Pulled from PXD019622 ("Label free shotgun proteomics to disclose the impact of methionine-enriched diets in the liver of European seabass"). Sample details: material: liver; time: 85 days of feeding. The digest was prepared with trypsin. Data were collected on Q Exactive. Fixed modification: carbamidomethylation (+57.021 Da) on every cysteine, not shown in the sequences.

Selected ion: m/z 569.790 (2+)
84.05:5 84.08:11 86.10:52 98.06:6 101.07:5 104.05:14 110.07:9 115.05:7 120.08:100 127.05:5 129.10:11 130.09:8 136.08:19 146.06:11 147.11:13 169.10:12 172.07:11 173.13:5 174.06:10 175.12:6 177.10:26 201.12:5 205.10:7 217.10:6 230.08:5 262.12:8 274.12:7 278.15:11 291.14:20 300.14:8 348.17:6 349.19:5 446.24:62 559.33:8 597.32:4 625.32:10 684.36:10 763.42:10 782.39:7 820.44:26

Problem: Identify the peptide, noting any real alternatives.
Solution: GGGFGGFLPAMK, secure

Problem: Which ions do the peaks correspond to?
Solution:
- y1, 147.11
- y2, 278.15
- y3, 349.19
- y4, 446.24
- y5, 559.33
- y7, 763.42
- y8, 820.44
- b2, 115.05
- b3, 172.07
- y1-H2O, 129.10
- y1-NH3, 130.09
- int PA, 169.10
- int GF-CO, 177.10
- int GF, 205.10
- int GGF, 262.12
- int PAM, 300.14
- imm K-NH3, 84.08
- imm L/I, 86.10
- imm M, 104.05
- imm F, 120.08

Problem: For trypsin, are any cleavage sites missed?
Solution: No missed sites.